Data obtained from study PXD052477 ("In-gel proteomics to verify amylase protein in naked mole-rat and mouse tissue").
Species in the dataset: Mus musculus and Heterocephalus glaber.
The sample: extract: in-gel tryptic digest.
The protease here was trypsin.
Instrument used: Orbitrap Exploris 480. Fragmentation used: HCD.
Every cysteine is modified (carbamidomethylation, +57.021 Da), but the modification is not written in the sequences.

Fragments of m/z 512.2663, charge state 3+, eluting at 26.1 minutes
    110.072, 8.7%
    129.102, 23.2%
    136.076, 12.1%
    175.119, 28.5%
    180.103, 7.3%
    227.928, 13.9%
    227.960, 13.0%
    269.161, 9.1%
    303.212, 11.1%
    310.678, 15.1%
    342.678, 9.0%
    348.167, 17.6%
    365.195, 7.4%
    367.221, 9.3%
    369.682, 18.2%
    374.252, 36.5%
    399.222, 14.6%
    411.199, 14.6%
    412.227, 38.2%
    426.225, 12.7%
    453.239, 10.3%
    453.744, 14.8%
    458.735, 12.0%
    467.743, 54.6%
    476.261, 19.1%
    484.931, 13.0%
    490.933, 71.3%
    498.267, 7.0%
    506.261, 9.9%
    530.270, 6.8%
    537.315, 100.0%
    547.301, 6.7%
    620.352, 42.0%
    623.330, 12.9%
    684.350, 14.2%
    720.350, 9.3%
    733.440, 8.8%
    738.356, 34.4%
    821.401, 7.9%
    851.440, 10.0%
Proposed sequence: LD[-18.0106]HKFDLM[+15.9949]YAKR
Match probability: 85%
Not ruled out: anything else (prob. 15%)
Calculated monoisotopic mass: 1533.7762 Da; Mass error: +0.6 ppm; Backbone bonds with an ion: 9 of 11; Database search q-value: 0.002
Fragment assignments:
imm. H 110.072
imm. Y 136.076
y(1) 175.119
y(4)(2+) 269.161
y(2) 303.212
y(5)-CH4SO(2+) 310.678
y(5)(2+) 342.678
b(3) 348.167
y(6)-CH4SO(2+) 367.221
b(6)(2+) 369.682
y(3) 374.252
y(6)(2+) 399.222
b(7)(2+) 426.225
b(4) 476.261
prec-CH4SO(3+) 490.933
y(8)-CH4SO(2+) 498.267
prec-H2O(3+) 506.261
y(8)(2+) 530.270
y(4) 537.315
y(5)-CH4SO 620.352
b(5) 623.330
y(5) 684.350
b(6)-H2O 720.350
y(6)-CH4SO 733.440
b(6) 738.356
b(7) 851.440